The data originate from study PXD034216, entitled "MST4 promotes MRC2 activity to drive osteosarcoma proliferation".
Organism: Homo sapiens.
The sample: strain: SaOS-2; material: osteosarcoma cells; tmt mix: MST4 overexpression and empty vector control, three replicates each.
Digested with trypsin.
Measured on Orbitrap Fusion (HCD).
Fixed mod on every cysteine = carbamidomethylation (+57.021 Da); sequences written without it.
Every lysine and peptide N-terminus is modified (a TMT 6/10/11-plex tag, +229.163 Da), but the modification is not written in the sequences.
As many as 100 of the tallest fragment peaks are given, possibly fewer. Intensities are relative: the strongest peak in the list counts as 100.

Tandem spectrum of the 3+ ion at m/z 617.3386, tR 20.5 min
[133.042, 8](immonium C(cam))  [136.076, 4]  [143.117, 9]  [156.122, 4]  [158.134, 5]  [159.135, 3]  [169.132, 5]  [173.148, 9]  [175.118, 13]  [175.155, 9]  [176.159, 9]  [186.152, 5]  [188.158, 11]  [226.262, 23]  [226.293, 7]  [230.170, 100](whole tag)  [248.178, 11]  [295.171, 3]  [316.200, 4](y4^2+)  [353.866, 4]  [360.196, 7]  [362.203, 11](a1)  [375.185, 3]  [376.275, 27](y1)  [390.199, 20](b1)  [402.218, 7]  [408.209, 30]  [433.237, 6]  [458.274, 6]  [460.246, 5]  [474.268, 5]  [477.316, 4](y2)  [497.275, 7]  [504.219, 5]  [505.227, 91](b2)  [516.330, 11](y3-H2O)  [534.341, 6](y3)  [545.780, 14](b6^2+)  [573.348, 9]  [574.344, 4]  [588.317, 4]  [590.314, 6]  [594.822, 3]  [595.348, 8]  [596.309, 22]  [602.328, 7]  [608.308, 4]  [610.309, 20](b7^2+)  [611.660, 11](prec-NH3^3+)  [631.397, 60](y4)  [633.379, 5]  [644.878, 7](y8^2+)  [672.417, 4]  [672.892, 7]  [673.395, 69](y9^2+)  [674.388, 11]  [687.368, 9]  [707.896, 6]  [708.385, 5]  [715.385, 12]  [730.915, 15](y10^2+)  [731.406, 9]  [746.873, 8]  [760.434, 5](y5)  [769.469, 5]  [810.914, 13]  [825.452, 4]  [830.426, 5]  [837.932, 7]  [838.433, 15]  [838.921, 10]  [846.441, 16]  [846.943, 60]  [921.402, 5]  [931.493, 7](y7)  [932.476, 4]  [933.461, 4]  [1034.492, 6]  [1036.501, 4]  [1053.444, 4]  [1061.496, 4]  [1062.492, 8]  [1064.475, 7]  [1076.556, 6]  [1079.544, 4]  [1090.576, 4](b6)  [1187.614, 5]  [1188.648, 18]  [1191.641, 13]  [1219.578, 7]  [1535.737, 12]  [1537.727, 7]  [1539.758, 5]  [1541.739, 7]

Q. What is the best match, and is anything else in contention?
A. CN[+0.9840]GKGNEPGTK
Reliability: secure, 99%

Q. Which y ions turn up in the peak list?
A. y1, y2, y3, y4, y5, y7, y8, y9 and y10.